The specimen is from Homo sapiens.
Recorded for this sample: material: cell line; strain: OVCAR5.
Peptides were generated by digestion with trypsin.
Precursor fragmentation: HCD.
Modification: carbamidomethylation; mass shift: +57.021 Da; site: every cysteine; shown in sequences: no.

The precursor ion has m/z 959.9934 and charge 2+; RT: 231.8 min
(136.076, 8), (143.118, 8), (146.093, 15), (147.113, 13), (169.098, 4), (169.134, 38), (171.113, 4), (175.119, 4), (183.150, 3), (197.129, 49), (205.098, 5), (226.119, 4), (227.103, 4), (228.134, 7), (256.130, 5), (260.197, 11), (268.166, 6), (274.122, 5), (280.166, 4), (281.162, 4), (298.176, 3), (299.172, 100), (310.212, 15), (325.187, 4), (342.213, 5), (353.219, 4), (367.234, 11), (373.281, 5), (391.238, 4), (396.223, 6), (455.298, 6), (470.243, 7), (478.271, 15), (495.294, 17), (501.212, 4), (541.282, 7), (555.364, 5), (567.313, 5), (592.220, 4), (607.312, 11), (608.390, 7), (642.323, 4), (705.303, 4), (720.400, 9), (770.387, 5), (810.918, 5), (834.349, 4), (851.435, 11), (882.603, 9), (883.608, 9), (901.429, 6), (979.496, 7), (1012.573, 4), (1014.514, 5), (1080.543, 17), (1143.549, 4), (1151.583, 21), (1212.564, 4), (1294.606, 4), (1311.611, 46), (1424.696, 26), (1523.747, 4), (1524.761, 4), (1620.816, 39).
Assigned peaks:
ion	m/z
b_3	299.172
internal PV	197.129
y_11	1311.611
y_14	1620.816
internal PV-CO	169.134
y_12	1424.696
y_10	1151.583
y_9	1080.543
b_5	495.294
y_4	478.271
internal PVI	310.212
y_1	147.113
y_2	260.197
y_7	851.435
y_5	607.312
y_6	720.400
y_8	979.496
internal PVIC	470.243
internal PVICA	541.282
b_4	396.223
y_14 2+	810.918
internal IC	274.122
b_3-H2O	281.162
y_3	391.238
Rank 1: [Acetyl]-AGKPVICATQMLESMIK
ID confidence: 95%
Close rivals: none
Mods: acetylation on the N-terminus
Formula: C82H143N21O25S3
Bond coverage: 14 of 16
Neutral mass: 1917.972 Da